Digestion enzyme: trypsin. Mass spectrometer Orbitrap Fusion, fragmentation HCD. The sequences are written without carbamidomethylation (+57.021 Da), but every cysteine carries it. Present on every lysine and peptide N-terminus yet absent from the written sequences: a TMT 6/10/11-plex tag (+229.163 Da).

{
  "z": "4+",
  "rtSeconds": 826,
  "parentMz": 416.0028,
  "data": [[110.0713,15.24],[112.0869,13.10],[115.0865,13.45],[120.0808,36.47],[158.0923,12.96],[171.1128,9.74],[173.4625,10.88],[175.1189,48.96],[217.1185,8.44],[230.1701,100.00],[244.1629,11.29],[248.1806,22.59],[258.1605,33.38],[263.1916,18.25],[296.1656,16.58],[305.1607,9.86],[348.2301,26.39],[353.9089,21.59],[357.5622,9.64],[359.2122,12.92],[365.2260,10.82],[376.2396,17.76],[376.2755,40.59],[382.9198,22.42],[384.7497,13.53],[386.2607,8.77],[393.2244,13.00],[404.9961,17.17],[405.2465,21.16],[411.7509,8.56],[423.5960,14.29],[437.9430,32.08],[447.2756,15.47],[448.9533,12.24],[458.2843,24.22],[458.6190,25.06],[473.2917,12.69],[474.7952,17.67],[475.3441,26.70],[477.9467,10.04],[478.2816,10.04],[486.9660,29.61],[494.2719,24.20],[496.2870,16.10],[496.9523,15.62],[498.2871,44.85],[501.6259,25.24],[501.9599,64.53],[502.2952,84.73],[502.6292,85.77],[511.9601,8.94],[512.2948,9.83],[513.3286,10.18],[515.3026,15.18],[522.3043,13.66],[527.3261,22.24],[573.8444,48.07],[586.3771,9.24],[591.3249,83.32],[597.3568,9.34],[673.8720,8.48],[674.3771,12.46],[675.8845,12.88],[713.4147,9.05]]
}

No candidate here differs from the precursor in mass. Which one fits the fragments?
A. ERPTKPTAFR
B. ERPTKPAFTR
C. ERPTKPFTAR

A = ERPTKPTAFR.

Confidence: 99%
Fragment matches: 112.0869 imm. R-NH3 | 120.0808 imm. F | 158.0923 y1-NH3 | 175.1189 y1 | 230.1701 whole tag | 258.1605 b2(2+) | 296.1656 y5(2+) | 305.1607 y2-NH3 | 357.5622 b5(3+) | 359.2122 b1 | 393.2244 y3 | 411.7509 prec-NH3(4+) | 423.5960 b7(3+) | 447.2756 b8(3+) | 474.7952 y6(2+) | 494.2719 y4 | 498.2871 b2-NH3 | 527.3261 b5-NH3(2+) | 573.8444 y8(2+) | 591.3249 y5 | 713.4147 b4